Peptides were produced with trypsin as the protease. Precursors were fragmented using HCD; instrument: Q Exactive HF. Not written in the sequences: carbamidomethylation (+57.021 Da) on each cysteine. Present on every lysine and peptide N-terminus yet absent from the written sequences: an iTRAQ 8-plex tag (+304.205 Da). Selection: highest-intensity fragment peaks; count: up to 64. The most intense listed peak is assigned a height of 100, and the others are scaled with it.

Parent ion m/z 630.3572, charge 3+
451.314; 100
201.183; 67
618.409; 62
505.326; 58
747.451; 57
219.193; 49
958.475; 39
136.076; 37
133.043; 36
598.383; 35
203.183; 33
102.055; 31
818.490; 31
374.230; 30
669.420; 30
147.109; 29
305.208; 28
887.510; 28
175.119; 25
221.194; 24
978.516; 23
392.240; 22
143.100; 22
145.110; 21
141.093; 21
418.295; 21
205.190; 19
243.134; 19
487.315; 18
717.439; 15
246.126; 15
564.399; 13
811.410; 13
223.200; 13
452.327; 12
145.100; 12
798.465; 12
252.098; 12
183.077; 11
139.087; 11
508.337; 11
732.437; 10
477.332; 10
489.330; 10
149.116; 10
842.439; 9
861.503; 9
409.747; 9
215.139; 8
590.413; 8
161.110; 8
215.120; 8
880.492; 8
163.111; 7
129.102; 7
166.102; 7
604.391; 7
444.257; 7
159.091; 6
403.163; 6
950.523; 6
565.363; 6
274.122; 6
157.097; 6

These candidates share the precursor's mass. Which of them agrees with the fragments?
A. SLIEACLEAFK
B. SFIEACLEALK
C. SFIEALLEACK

A, i.e. SLIEACLEAFK. Number of matched b and y ions: 10 for A, 3 for B and 2 for C.

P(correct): 99%
Identified fragments: {"102.055": "Imm-E", "133.043": "Imm-C(cam)", "305.208": "cleaved tag", "392.240": "b1", "403.163": "internal CLE", "451.314": "y1", "477.332": "a2", "487.315": "b2-H2O", "505.326": "b2", "590.413": "a3", "598.383": "y2", "618.409": "b3", "669.420": "y3", "747.451": "b4", "798.465": "y4", "818.490": "b5", "950.523": "a6", "978.516": "b6"}